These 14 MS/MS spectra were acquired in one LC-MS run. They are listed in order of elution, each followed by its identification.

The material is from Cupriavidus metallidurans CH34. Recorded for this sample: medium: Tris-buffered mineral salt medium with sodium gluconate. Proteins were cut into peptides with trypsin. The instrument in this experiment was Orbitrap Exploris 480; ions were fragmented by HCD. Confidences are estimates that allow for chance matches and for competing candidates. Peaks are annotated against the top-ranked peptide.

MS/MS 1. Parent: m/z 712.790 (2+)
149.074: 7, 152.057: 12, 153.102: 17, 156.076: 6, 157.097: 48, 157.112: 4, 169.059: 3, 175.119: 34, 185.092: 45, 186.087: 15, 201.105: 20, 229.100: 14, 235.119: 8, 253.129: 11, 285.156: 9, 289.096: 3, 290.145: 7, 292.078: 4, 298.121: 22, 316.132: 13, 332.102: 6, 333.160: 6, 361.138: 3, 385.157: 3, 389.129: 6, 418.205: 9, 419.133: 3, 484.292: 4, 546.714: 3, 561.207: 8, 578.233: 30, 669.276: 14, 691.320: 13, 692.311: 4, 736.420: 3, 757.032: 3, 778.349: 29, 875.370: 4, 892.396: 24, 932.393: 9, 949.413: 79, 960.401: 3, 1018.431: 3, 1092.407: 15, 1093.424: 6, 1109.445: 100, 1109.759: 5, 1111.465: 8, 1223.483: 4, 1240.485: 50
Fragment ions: y1+ +R at 175.119, y2+ +D at 290.145, y3+ +Q at 418.205, y4+ +C[Carbamidomethyl] at 578.233, y5+ +I at 691.320, y6+ +S at 778.349, y7+ +N at 892.396, y8+ +G at 949.413, y9+ +C[Carbamidomethyl] at 1109.445, y10+ +M at 1240.485, y11++ +P at 669.276, b2+ +SP at 185.092, b3+ +M at 316.132, y4-NH3+ at 561.207, y7-NH3+ at 875.370, y8-NH3+ at 932.393, y9-NH3+ at 1092.407, y9-NH3++ at 546.714, b3-H2O+ at 298.121, a2+ at 157.097, PM-CO internal at 201.105, PM internal at 229.100, C[Carbamidomethyl]Q internal at 289.096, MC[Carbamidomethyl] internal at 292.078, C[Carbamidomethyl]GN internal at 332.102, PMC[Carbamidomethyl] internal at 389.129, C[Carbamidomethyl]GNS internal at 419.133
First choice: SPMC[Carbamidomethyl]GNSIC[Carbamidomethyl]QDR, 0.99
PTMs: carbamidomethylation on C4 and carbamidomethylation on C9 | Explained intensity: 81% | Protein: Oligoribonuclease (orn, Q1LK75)

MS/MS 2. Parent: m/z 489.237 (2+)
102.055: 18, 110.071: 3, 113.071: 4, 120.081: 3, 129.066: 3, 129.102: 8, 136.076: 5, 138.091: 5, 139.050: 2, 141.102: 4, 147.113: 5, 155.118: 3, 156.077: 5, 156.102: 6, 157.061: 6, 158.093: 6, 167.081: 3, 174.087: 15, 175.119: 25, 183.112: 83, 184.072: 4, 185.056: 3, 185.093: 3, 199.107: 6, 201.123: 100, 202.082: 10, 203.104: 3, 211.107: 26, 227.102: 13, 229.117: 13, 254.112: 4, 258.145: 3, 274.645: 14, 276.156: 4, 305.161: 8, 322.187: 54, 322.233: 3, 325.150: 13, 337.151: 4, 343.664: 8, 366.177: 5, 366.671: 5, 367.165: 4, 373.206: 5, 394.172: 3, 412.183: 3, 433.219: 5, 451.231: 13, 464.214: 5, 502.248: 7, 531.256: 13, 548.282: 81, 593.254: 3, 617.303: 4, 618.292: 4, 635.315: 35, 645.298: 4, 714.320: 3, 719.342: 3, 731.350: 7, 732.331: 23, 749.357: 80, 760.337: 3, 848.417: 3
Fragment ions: y1+ +R at 175.119, y2+ +F at 322.187, y3+ +E at 451.231, y4+ +P at 548.282, y4++ at 274.645, y5+ +S at 635.315, y6+ +N at 749.357, b2+ +EV at 229.117, y1-NH3+ at 158.093, y2-NH3+ at 305.161, y3-H2O+ at 433.219, y4-NH3+ at 531.256, y5-H2O+ at 617.303, y5-NH3+ at 618.292, y6-H2O+ at 731.350, y6-NH3+ at 732.331, y6-H2O++ at 366.177, y6-NH3++ at 366.671, b2-H2O+ at 211.107, b3-H2O+ at 325.150, b4-H2O+ at 412.183, a1+ at 102.055, a2+ at 201.123, SP-H2O internal at 167.081, NS-CO internal at 174.087, NS-H2O internal at 184.072, SP internal at 185.093, PE-CO internal at 199.107, NS internal at 202.082, PE internal at 227.102, imm(F) at 120.081
First choice: EVNSPEFR, 0.99
PTMs: none | Explained intensity: 74% | Protein: Prolyl 4-hydroxylase alpha subunit Fe(2+) 2OG dioxygenase domain-containing protein (Rmet_2547, Q1LKA2)

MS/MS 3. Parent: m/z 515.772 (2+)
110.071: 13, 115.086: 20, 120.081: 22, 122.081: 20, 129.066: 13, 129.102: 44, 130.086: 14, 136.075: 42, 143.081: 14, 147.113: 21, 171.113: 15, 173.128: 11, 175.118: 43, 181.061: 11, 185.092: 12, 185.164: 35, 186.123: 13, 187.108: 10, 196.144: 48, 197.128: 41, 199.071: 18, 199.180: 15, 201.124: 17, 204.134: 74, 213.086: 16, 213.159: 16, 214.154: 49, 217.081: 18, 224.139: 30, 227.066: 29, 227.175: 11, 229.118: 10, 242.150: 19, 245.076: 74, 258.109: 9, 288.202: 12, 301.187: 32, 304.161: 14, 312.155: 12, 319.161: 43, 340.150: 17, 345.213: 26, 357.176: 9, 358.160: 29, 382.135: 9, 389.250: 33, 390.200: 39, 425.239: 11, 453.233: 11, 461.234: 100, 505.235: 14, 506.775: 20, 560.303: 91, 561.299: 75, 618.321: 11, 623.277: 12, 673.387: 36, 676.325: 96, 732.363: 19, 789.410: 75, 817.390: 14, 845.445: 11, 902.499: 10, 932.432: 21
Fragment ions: y1+ +K at 147.113, y2+ +G at 204.134, y3+ +D at 319.161, y4+ +A at 390.200, y5+ +A at 461.234, y6+ +V at 560.303, y7+ +L at 673.387, b2+ +ED at 245.076, b3+ +L at 358.160, y1-H2O+ at 129.102, y1-NH3+ at 130.086, y2-H2O+ at 186.123, y2-NH3+ at 187.108, b2-H2O+ at 227.066, b3-H2O+ at 340.150, b4-H2O+ at 453.233, a2+ at 217.081, AAD internal at 258.109, VAAD internal at 357.176
First choice: EDLLVAADGK, 0.99
PTMs: none | Explained intensity: 38% | Protein: NAD-dependent epimerase/dehydratase (Rmet_2094, Q1LLK3)
Apparently also in the isolation window: QLIDGDTLR (2+, m/z 515.78): y1+ at 175.118, b2+ at 242.150, y2+ at 288.202, y3+ at 389.250, y5+ at 561.299, y6+ at 676.325, y7+ at 789.410

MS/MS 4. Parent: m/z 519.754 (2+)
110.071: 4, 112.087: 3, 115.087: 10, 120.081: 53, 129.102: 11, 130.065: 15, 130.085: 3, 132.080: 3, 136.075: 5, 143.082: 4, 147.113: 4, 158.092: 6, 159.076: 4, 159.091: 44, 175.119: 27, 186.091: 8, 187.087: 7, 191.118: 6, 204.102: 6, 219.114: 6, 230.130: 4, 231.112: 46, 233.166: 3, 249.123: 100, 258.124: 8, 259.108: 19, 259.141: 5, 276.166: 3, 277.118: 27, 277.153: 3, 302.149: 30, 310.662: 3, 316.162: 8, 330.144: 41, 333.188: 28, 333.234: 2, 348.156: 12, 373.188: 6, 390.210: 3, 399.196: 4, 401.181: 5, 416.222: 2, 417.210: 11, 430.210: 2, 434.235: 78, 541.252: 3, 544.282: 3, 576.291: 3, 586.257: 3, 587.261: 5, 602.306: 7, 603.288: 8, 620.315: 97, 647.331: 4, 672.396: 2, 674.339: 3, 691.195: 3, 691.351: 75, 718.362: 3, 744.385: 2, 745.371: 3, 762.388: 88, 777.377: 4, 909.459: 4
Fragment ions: y1+ +R at 175.119, y2+ +T at 276.166, y3+ +G at 333.188, y4+ +T at 434.235, y5+ +W at 620.315, y5++ at 310.662, y6+ +A at 691.351, y7+ +A at 762.388, y8+ +F at 909.459, b2+ +EF at 277.118, b3+ +A at 348.156, y1-NH3+ at 158.092, y2-NH3+ at 259.141, y3-NH3+ at 316.162, y4-H2O+ at 416.222, y4-NH3+ at 417.210, y5-H2O+ at 602.306, y5-NH3+ at 603.288, y5-NH3++ at 302.149, y7-NH3++ at 373.188, b2-H2O+ at 259.108, b3-H2O+ at 330.144, b4-H2O+ at 401.181, b5-H2O+ at 587.261, a2+ at 249.123, AA-CO internal at 115.087, AA internal at 143.082, TG internal at 159.076, FA-CO internal at 191.118, FA internal at 219.114, AW-CO internal at 230.130, AW internal at 258.124, AAWT internal at 430.210, imm(R-NH3) at 112.087, imm(F) at 120.081, imm(W) at 159.091
First choice: EFAAWTGTR, 0.99
PTMs: none | Explained intensity: 84% | Protein: Aminotransferase (DegT/DnrJ/EryC1/StrS-family) (Rmet_2724, Q1LJS9)

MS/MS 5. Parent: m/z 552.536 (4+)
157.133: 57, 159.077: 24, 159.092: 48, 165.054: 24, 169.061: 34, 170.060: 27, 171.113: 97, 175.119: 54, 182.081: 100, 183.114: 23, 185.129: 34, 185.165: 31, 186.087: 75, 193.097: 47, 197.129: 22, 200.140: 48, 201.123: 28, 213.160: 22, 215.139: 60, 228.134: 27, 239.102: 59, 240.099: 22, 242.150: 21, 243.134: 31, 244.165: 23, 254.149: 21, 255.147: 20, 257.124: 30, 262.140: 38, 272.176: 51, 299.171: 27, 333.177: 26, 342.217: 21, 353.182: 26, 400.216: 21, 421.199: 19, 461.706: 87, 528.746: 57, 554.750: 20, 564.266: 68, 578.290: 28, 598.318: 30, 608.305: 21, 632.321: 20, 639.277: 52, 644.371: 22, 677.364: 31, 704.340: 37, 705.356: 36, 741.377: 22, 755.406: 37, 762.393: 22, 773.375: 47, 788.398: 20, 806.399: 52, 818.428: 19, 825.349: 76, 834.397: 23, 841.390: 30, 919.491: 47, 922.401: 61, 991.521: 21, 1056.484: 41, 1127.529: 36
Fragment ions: y2+ +DK at 262.140, y3+ +A at 333.177, y6+ +HAY at 704.340, y7+ +H at 841.390, y7++ at 421.199, y10+ +GGT at 1056.484, y10++ at 528.746, y11+ +A at 1127.529, y11++ at 564.266, b2+ +VA at 171.113, b6+ at 598.318
First choice: VALEQGIAANLAGGTHHAYADK, 0.90
PTMs: none | Explained intensity: 20% | Protein: Histone deacetylase superfamily (Rmet_1201, Q1LP39)

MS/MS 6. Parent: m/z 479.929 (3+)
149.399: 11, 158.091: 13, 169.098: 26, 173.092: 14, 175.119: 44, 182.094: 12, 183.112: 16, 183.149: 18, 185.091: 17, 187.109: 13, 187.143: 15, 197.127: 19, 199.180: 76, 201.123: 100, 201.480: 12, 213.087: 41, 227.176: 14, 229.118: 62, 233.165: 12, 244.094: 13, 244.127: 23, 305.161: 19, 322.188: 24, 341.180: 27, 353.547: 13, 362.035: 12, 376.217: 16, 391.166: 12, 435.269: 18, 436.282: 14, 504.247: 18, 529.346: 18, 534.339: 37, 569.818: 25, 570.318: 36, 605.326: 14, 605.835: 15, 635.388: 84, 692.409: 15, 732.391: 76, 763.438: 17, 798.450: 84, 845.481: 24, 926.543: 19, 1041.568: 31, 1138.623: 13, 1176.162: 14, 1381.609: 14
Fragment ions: y1+ +R at 175.119, y2+ +F at 322.188, y3+ +I at 435.269, y4+ +V at 534.339, y5+ +T at 635.388, y6+ +Y at 798.450, y7+ +K at 926.543, y8+ +D at 1041.568, y9+ +P at 1138.623, y9++ at 569.818, y10++ +A at 605.326, b2+ +VE at 229.118, y1-NH3+ at 158.091, y2-NH3+ at 305.161, a2+ at 201.123, AP internal at 169.098, PD-CO internal at 185.091, PD internal at 213.087, DK internal at 244.127, PDK internal at 341.180, PDKY internal at 504.247
First choice: VEAPDKYTVIFR, 0.99
PTMs: none | Explained intensity: 58% | Protein: ABC-type dipeptide/oligopeptide/nickel transport system, substrate binding protein (dppA, Q1LEI6)

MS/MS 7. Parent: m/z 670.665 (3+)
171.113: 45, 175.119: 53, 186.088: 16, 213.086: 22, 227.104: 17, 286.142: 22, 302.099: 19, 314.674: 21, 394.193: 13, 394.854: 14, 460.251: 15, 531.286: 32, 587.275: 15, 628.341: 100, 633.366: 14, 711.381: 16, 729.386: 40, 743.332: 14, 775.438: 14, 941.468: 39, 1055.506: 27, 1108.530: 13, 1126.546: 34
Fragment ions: y1+ +R at 175.119, y4+ +GLD at 460.251, y5+ +A at 531.286, y6+ +P at 628.341, y6++ at 314.674, y7+ +T at 729.386, y9+ +PD at 941.468, y11+ +GG at 1055.506, y12+ +A at 1126.546, b2+ +GL at 171.113, b3+ +D at 286.142, y7-H2O+ at 711.381, y12-H2O+ at 1108.530, AGG internal at 186.088, PD internal at 213.086, DEG internal at 302.099
First choice: GLDEGAELVAGGPDTPAGLDR, 0.99
PTMs: none | Explained intensity: 84% | Protein: Betaine-aldehyde dehydrogenase (betB, Q1LN16)

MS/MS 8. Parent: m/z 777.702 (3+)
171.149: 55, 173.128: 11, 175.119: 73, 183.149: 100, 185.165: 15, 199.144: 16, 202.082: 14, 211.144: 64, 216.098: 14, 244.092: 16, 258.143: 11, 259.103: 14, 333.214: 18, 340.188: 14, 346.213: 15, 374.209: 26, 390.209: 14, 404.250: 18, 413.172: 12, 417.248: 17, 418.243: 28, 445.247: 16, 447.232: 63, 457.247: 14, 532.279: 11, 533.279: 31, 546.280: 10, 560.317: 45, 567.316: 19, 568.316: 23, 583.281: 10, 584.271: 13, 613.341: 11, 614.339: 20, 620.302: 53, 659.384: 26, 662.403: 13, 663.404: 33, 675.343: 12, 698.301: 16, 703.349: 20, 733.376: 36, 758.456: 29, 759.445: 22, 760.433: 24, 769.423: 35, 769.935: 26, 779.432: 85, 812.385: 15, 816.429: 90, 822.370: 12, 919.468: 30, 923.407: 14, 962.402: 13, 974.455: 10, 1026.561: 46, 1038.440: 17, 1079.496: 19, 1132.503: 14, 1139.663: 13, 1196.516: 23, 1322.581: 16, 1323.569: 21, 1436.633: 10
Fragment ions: y1+ +R at 175.119, y3+ +KD at 418.243, y5+ +SD at 620.302, y6+ +I at 733.376, y7+ +W at 919.468, y8+ +C[Carbamidomethyl] at 1079.496, y10+ +NE at 1322.581, b2+ +VV at 199.144, a2+ at 171.149
First choice: VVPLENEDINEC[Carbamidomethyl]WISDKDR, 0.90
PTMs: carbamidomethylation on C12 | Explained intensity: 20% | Protein: NADH-quinone oxidoreductase (nuoG, Q1LPV7)

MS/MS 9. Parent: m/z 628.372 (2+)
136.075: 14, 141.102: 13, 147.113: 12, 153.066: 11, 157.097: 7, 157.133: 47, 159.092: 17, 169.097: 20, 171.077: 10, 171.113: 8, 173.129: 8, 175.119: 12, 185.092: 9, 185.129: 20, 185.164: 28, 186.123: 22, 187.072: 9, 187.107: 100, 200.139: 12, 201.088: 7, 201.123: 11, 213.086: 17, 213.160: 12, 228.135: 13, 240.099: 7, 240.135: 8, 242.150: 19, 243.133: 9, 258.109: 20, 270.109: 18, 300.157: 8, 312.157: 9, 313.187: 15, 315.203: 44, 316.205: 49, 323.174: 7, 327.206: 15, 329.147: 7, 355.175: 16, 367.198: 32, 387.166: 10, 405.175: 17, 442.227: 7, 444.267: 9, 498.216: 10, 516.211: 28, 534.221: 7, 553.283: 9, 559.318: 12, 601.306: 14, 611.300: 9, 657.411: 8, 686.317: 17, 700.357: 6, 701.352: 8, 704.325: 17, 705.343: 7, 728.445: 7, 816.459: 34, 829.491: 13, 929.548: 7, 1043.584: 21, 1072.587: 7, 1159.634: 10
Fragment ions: y1+ +R at 175.119, y5+ at 559.318, y8+ +GSL at 816.459, y9+ +L at 929.548, y10+ +N at 1043.584, b2+ +VI at 213.160, b3+ +N at 327.206, a2+ at 185.164
First choice: VINLGSLGDIVR, 0.90
PTMs: none | Explained intensity: 14% | Protein: Large ribosomal subunit protein bL9 (rplI, Q1LLX1)

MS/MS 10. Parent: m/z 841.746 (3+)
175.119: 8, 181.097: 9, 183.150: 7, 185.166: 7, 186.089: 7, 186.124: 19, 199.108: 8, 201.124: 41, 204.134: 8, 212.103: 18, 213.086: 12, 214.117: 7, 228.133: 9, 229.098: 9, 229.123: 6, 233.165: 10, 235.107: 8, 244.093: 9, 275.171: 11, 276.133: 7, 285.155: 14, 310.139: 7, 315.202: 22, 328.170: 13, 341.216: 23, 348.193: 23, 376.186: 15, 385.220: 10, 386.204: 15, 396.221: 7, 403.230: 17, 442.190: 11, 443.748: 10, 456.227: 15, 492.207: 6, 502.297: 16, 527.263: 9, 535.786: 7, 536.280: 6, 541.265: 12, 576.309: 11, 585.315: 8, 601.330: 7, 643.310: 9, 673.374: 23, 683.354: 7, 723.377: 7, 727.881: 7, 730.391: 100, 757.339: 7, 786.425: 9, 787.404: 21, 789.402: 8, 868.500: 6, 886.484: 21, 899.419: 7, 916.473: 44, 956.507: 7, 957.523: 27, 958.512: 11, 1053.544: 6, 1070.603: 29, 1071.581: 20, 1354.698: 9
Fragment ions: y2+ +GK at 204.134, y3+ +A at 275.171, y4+ +Q at 403.230, y5+ +V at 502.297, y7+ +PM at 730.391, y8+ +W at 916.473, b2+ +TV at 201.124, b3+ +F at 348.193, b5+ +LD at 576.309, b6+ +F at 723.377, y2-H2O+ at 186.124, y4-H2O+ at 385.220, y4-NH3+ at 386.204, PMV internal at 328.170, FLD internal at 376.186, QTDP internal at 442.190, PMVQ internal at 456.227, DFQT internal at 492.207, PMVQA internal at 527.263, PTENV internal at 541.265
First choice: TVFLDFQTDPTENVWPMVQAGK, 0.90
PTMs: none | Explained intensity: 45% | Protein: Acetolactate synthase (ilvI, Q1LPX9)

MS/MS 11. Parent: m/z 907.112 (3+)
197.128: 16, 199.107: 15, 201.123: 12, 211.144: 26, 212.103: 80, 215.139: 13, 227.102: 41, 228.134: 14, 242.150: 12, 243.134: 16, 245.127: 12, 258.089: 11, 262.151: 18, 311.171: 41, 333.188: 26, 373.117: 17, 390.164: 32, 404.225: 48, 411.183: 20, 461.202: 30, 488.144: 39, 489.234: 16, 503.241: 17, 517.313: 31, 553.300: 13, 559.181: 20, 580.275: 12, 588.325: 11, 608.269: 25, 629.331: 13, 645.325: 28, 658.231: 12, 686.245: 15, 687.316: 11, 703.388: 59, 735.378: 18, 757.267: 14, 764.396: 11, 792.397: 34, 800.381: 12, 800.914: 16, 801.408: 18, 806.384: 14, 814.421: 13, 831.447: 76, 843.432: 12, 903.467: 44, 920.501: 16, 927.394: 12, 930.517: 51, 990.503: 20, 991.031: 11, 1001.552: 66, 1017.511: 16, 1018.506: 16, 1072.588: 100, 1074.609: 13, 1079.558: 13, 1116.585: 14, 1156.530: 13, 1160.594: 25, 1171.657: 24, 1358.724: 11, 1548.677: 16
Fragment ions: y2+ +SR at 262.151, y3+ +A at 333.188, y4+ +A at 404.225, y5+ +L at 517.313, y6+ +W at 703.388, y7+ +Q at 831.447, y8+ +V at 930.517, y9+ +A at 1001.552, y10+ +A at 1072.588, y11+ +V at 1171.657, b6+ at 645.325, b7+ +F at 792.397, b14+ at 1548.677, y2-NH3+ at 245.127, y7-NH3+ at 814.421, a7+ at 764.396, PT internal at 199.107, PE internal at 227.102, VQ internal at 228.134, AVA internal at 242.150, PC[Carbamidomethyl] internal at 258.089, PC[Carbamidomethyl]D internal at 373.117, PEY internal at 390.164, APEY internal at 461.202, PC[Carbamidomethyl]DD internal at 488.144, PC[Carbamidomethyl]DDA internal at 559.181, PEYAF internal at 608.269, PTPC[Carbamidomethyl]DD internal at 686.245
First choice: LAPEYAFPTPC[Carbamidomethyl]DDAVAAVQWLAASR, 0.99
PTMs: carbamidomethylation on C11 | Explained intensity: 57% | Protein: Esterase/lipase (Rmet_3492, Q1LHL2)
Apparently also in the isolation window: LPYDPIKDFAPITEVASVPNVLEVNPAFAQQNK (4+, m/z 906.98): b2+ at 211.144, b4+ at 489.234, y6+ at 735.378, y8+ at 903.467, y9+ at 1017.511, y10+ at 1116.585, b10+ at 1160.594

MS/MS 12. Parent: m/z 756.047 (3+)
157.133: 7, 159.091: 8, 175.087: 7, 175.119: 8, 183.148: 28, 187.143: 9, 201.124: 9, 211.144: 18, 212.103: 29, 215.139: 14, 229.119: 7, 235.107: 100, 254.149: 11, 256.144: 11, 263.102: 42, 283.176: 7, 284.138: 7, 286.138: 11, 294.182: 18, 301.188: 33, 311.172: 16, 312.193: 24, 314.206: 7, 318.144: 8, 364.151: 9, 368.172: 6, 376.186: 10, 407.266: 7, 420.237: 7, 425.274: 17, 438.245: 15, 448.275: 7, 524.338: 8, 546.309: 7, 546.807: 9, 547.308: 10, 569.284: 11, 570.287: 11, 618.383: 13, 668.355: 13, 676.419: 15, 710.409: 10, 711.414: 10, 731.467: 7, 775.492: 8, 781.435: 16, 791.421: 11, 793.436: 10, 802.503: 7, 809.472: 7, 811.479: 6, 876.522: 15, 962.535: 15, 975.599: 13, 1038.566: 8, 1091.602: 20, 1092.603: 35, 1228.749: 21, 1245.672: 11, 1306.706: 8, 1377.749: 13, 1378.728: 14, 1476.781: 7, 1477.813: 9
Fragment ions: y4+ at 448.275, y6+ +GL at 618.383, y7+ +I at 731.467, y8+ +A at 802.503, y9+ +C[Carbamidomethyl] at 962.535, y11+ +PW at 1245.672, b2+ +ID at 229.119, b3+ +F at 376.186, a2+ at 201.124, imm(W) at 159.091
First choice: IDFVSDIAC[Carbamidomethyl]PWC[Carbamidomethyl]AIGLTSLK, 0.90
PTMs: carbamidomethylation on C9 and carbamidomethylation on C12 | Explained intensity: 11% | Protein: DSBA oxidoreductase (Rmet_5788, Q1LB29)
Apparently also in the isolation window: DFTPITLVADVPNVLVMHPGK (3+, m/z 755.08): b2+ at 263.102, y3+ at 301.188, b3+ at 364.151, y4+ at 438.245, y5+ at 569.284, y6+ at 668.355, y7+ at 781.435, y10+ at 1091.602

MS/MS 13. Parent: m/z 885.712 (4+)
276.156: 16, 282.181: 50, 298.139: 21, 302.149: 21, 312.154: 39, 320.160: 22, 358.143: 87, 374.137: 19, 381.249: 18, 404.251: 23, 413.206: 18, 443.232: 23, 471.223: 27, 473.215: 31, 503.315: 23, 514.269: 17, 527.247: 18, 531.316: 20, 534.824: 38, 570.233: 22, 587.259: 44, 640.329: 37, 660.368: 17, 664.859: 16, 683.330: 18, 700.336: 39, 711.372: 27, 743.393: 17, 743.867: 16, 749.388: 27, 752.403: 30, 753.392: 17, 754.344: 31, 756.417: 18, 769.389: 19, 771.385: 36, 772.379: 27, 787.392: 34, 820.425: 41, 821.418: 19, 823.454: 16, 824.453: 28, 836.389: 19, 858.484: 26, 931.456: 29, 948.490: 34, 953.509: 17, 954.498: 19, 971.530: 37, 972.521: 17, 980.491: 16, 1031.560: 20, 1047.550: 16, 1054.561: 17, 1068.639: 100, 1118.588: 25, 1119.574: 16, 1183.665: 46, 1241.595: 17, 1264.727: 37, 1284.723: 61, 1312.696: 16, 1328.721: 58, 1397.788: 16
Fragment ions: y2+ +EK at 276.156, y5+ +AAI at 531.316, y7+ +AM[Oxidation] at 749.388, y8+ +A at 820.425, y9+ +Q at 948.490, y10+ +V at 1047.550, y11+ +A at 1118.588, y13+ +PL at 1328.721, y13++ at 664.859, b3+ +LAP at 282.181, b4+ +V at 381.249, b7+ +DTN at 711.372, b8+ +L at 824.453, b9+ +F at 971.530, y9-NH3+ at 931.456, y13-CH4SO+ at 1264.727, b9-H2O+ at 953.509, b9-NH3+ at 954.498, APE internal at 298.139, FPG internal at 302.149, PVD internal at 312.154, PEM internal at 358.143, PVDT internal at 413.206, PGGFN internal at 473.215, PVDTN internal at 527.247, PGGFNN internal at 587.259, PVDTNL internal at 640.329
First choice: LAPVDTNLFPGGFNNLAPEMLPLAVQAAM[Oxidation]AAIEK, 0.90
PTMs: oxidation on M29 | Explained intensity: 47% | Protein: Glutamate-cysteine ligase (gshA, Q1LRU8)

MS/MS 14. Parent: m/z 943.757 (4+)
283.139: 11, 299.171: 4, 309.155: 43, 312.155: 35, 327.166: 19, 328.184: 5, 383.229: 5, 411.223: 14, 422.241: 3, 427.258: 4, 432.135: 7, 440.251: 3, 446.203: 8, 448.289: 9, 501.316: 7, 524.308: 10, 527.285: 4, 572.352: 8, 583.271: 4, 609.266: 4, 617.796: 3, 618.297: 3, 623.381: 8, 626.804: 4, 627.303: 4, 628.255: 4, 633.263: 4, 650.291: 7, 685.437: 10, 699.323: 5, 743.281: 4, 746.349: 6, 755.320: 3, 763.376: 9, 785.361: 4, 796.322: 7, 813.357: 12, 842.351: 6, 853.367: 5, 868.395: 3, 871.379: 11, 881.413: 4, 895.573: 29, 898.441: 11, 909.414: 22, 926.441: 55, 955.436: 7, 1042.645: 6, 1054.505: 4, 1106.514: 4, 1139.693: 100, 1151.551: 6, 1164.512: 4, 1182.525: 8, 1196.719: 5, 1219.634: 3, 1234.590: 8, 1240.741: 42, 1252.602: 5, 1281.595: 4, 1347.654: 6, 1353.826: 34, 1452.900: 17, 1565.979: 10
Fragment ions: y5+ at 501.316, y6+ +A at 572.352, y7+ +L at 685.437, y9+ +PI at 895.573, y9++ at 448.289, y10+ +F at 1042.645, y11+ +P at 1139.693, y12+ +T at 1240.741, y13+ +I at 1353.826, y14+ +V at 1452.900, y15+ +L at 1565.979, b4+ at 446.203, b5+ +Y at 609.266, b7+ +GF at 813.357, b8+ +I at 926.441, b10+ +PQ at 1151.551, b11+ +T at 1252.602, b8-NH3+ at 909.414, b11-H2O+ at 1234.590, a7+ at 785.361, a8+ at 898.441, PAN internal at 283.139, AGAV internal at 299.171, PQT-H2O internal at 309.155, DPV internal at 312.155, PQT internal at 327.166, PVDV internal at 411.223, VDVL internal at 427.258, IPQT internal at 440.251, PVDVL internal at 524.308, PQTLS internal at 527.285, PVDVLV internal at 623.381, PANYGF internal at 650.291
First choice: YPANYGFIPQTLSGDGDPVDVLVITPFPILAGAVVR, 0.90
PTMs: none | Explained intensity: 79% | Protein: Inorganic pyrophosphatase (ppa, Q1LQL2)